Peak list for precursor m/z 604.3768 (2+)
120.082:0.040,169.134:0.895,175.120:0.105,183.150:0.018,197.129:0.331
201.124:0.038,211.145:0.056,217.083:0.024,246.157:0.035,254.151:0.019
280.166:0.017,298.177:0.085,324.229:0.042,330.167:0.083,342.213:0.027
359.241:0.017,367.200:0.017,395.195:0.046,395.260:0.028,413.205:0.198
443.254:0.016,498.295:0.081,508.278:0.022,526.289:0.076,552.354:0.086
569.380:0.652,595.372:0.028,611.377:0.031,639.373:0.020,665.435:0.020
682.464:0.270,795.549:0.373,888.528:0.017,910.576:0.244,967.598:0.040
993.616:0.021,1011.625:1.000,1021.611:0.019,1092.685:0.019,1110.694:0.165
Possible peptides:
1. PVTDLLPLIAR	very high, 99%
PTMs: none
Measured neutral mass: 1206.739 Da
Order not fixed by the main ion series: P7-L8
Fragment matches: 169.13: a2; 175.12: y1; 183.15: LP-CO internal; 197.13: b2; 201.12: VT internal; 211.15: LP internal; 217.08: TD internal; 246.16: y2; 280.17: b3-H2O; 298.18: b3; 324.23: LLP internal; 330.17: TDL internal; 342.21: y3-NH3; 359.24: y3; 395.20: b4-H2O; 413.21: b4; 443.25: TDLL internal; 498.30: a5; 508.28: b5-H2O; 526.29: b5; 552.35: y5-NH3; 569.38: y5; 595.37: precursor-H2O 2+; 611.38: a6; 639.37: b6; 665.44: y6-NH3; 682.46: y6; 795.55: y7; 910.58: y8; 993.62: y9-H2O; 1011.63: y9; 1092.69: y10-H2O; 1110.69: y10

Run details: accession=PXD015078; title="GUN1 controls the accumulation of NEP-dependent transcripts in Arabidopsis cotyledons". In terms of species, the sample is from Arabidopsis thaliana. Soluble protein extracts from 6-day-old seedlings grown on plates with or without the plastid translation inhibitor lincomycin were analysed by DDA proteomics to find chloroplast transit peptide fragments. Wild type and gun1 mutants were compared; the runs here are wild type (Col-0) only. Experimental condition: strain: Col-0; genotype: wild type; material: seedlings (cotyledons); treatment: lincomycin; time: 6 days after sowing; extract: soluble protein fraction. Digestion of the proteins employed trypsin. The instrument was Q Exactive.